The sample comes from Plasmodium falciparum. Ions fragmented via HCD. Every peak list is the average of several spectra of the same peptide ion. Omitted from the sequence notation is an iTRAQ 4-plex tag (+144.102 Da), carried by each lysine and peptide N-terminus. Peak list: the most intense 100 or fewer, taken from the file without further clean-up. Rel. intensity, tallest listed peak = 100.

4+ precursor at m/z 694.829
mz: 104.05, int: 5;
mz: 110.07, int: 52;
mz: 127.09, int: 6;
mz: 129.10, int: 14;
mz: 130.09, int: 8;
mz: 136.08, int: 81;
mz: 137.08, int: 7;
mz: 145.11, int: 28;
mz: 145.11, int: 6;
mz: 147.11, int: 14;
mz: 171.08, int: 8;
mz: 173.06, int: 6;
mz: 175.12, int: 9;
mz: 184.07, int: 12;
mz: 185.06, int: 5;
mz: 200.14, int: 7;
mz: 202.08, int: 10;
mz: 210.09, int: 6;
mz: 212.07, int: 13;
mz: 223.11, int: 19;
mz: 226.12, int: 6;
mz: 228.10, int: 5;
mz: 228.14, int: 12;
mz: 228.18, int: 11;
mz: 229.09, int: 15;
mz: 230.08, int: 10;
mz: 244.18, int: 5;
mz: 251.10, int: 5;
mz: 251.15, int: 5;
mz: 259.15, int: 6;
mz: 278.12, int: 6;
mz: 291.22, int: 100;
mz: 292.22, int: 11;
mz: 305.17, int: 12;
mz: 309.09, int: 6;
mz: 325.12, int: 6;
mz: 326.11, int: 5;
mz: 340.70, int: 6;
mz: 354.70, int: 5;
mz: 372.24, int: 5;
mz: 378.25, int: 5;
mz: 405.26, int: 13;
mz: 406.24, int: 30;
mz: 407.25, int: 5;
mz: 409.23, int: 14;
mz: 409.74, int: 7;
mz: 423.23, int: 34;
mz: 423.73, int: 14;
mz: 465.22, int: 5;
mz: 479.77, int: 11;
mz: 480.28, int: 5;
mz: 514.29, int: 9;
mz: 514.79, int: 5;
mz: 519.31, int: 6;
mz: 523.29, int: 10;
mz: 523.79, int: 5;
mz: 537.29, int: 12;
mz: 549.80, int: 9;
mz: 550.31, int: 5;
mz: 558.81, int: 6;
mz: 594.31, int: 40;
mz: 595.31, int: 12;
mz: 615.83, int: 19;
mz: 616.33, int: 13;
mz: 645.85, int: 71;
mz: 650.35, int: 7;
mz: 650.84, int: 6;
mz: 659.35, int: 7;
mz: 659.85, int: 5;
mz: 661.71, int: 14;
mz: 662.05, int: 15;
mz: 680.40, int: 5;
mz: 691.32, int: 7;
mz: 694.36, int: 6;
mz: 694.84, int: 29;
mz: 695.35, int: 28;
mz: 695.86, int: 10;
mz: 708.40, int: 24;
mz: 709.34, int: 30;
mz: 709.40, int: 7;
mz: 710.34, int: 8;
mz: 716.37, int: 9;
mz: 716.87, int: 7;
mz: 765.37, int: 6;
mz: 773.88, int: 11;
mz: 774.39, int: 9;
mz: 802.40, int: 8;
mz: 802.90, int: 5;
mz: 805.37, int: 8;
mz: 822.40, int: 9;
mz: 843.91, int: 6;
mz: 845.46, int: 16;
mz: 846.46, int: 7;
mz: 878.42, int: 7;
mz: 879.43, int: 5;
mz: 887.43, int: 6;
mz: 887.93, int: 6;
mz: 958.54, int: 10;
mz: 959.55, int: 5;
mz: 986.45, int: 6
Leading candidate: VHNNVHISANSNDGTSYNNGMDK (99%)
Modified residues: only the fixed ones
Formula: C108[13C]6H178N36[15N]2O41S
Residues the ladder does not order: H2-N4, T15-Y17
Peak labels: 104.05 = M immonium, 110.07 = H immonium, 136.08 = Y immonium, 137.08 = Y immonium iso1, 145.11 = cleaved tag, 173.06 = DG internal, 184.07 = NS-H2O internal, 202.08 = NS internal, 223.11 = SY-CO internal, 229.09 = NN internal, 230.08 = ND internal, 244.18 = b1+, 251.10 = SY internal, 251.15 = HI internal, 278.12 = YN internal, 291.22 = y1+, 292.22 = y1+ iso1, 305.17 = b4++, 354.70 = b5++, 406.24 = y2+, 407.25 = y2+ iso1, 423.23 = b6++, 423.73 = b6++ iso1, 465.22 = HNNV internal, 479.77 = b7++, 480.28 = b7++ iso1, 514.29 = b8-H2O++, 514.79 = b8-H2O++ iso1, 523.29 = b8++, 523.79 = b8++ iso1, 537.29 = y3+, 549.80 = b9-H2O++, 550.31 = b9-H2O++ iso1, 558.81 = b9++, 594.31 = y4+, 595.31 = y4+ iso1, 615.83 = b10++, 616.33 = b10++ iso1, 650.35 = b11-H2O++, 650.84 = b11-H2O++ iso1, 659.35 = b11++, 659.85 = b11++ iso1, 680.40 = a5+, 691.32 = y5-NH3+, 694.84 = prec++++, 708.40 = b5+, 709.40 = b5+ iso1, 716.37 = b12++, 716.87 = b12++ iso1, 765.37 = b13-NH3++, 773.88 = b13++, 774.39 = b13++ iso1, 802.40 = b14++, 802.90 = b14++ iso1, 805.37 = y6-NH3+, 822.40 = y6+, 843.91 = b15-H2O++, 845.46 = b6+, 846.46 = b6+ iso1, 887.43 = b16-H2O++, 887.93 = b16-H2O++ iso1, 958.54 = b7+, 959.55 = b7+ iso1